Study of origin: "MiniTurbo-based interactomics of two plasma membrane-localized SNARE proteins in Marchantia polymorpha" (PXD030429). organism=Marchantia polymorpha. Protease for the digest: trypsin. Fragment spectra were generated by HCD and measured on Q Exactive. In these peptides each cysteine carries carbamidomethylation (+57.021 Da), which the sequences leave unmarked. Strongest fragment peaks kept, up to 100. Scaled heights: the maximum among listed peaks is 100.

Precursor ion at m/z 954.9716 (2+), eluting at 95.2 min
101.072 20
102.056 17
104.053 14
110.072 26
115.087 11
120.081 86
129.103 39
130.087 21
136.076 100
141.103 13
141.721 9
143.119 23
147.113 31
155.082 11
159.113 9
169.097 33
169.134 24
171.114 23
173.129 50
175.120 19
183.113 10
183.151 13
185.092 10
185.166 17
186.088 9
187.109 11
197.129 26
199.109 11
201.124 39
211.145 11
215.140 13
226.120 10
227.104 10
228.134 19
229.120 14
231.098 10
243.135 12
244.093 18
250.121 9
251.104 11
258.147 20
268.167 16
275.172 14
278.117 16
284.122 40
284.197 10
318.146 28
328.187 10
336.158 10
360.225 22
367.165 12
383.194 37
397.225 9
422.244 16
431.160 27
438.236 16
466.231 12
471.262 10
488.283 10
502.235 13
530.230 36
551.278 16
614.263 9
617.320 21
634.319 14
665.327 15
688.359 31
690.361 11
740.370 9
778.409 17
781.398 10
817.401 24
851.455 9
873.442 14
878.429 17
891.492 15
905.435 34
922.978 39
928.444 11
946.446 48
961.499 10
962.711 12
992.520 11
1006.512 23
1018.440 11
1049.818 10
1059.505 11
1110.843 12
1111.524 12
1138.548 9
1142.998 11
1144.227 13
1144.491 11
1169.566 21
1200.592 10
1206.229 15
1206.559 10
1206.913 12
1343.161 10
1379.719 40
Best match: VPADM(ox)PLYDILNEFQK
Certainty: secure
Modified residues: oxidation on M5
Elemental formula: C87H133N19O27S
Mass error: -2.8 ppm
Intensity explained: 49%
Backbone bonds with an ion: 14 of 15
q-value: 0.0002
Measured neutral mass: 1907.929 Da
Assigned peaks: imm. Y = 136.076 | imm. F = 120.081 | precursor-17^2+ = 946.446 | y_11 = 1379.719 | int(PAD) = 284.122 | precursor-64^2+ = 922.978 | y_1-18 = 129.103 | b_4 = 383.194 | b_5 = 530.230 | y_15^2+ = 905.435 | y_1 = 147.113 | int(PADM(ox)) = 431.160 | b_2 = 197.129 | a_2 = 169.134 | y_8 = 1006.512 | y_9 = 1169.566 | y_1-17 = 130.087 | imm. Q = 101.072 | y_2-17 = 258.147 | y_6 = 778.409 | imm. E = 102.056 | y_3 = 422.244 | b_3 = 268.167 | y_4 = 551.278 | y_5 = 665.327 | y_7 = 891.492 | y_2 = 275.172 | y_15-64^2+ = 873.442 | imm. M = 104.053 | a_5 = 502.235 | b_5-64 = 466.231 | b_9 = 1018.440 | y_11^2+ = 690.361 | b_7 = 740.370